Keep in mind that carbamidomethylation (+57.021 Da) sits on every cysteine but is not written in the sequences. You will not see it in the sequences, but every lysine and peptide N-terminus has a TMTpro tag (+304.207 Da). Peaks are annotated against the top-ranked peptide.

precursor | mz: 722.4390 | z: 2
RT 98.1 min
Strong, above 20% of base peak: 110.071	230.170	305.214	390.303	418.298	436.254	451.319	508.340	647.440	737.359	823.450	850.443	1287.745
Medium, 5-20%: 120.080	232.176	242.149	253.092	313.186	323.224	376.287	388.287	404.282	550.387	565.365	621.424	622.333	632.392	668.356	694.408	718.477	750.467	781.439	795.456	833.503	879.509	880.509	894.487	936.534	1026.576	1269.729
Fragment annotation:
mz,ion
451.319,y(1) +K
508.340,y(2) +G
621.424,y(3) +L
750.467,y(4) +E
879.509,y(5) +E
1026.576,y(6) +F
418.298,b(1) +L
565.365,b(2) +F
694.408,b(3) +E
823.450,b(4) +E
936.534,b(5) +L
390.303,a(1)
795.456,a(4)
120.080,F immonium
305.214,tag ion
ID: LFEELGK
Assignment confidence: 0.99
Molecular formula: C55[13C]14H112N10[15N]4O18; Calculated mass: 1442.8630 Da; Precursor mass error: +0.3 ppm; Bonds covered: 6 of 6; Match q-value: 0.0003; Precursor neutral mass: 1442.863 Da
Probable co-eluting peptide: MWDLNSNQAIQIAQHDAPVK, 4+, precursor 722.64. Ions: y(2) 550.387, b(2) 622.333, y(3) 647.440, y(4) 718.477, b(3) 737.359, y(5) 833.503, b(4) 850.443

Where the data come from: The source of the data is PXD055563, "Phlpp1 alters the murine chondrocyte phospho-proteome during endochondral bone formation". The sample analysed here came from Mus musculus. Conditions of this sample: material: chondrocytes; extract: total protein (unenriched); fraction: 10. enzyme=trypsin. Instrument | Orbitrap Fusion Lumos.